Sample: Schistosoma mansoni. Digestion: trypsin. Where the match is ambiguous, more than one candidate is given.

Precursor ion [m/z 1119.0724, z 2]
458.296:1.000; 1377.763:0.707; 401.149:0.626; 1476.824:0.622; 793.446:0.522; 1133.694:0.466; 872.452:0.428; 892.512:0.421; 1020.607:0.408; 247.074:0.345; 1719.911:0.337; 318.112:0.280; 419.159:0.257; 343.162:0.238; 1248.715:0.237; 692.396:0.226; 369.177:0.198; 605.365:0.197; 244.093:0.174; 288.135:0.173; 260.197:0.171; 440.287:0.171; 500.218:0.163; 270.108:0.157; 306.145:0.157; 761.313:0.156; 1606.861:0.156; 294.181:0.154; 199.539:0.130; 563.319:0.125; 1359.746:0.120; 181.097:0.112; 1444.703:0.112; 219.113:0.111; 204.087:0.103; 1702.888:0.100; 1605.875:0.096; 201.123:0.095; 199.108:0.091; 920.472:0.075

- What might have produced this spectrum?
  {"MDATVNEVEDLKVTSFPTLK": "near certain"}

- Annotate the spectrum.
  PT-H2O internal at 181.097, PT internal at 199.108, TV internal at 201.123, NE internal at 244.093, b(2) at 247.074, y(2) at 260.197, b(3) at 318.112, VNE internal at 343.162, b(4)-H2O at 401.149, b(4) at 419.159, y(4)-H2O at 440.287, y(4) at 458.296, b(5)-H2O at 500.218, y(5) at 605.365, y(6) at 692.396, b(7) at 761.313, y(7) at 793.446, y(8) at 892.512, y(9) at 1020.607, y(10) at 1133.694, y(11) at 1248.715, y(12)-H2O at 1359.746, y(12) at 1377.763, b(13) at 1444.703, y(13) at 1476.824, y(14) at 1605.875, y(15)-NH3 at 1702.888, y(15) at 1719.911

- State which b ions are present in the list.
  b2, b3, b4, b7 and b13.

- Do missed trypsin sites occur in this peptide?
  n = 1; after K12.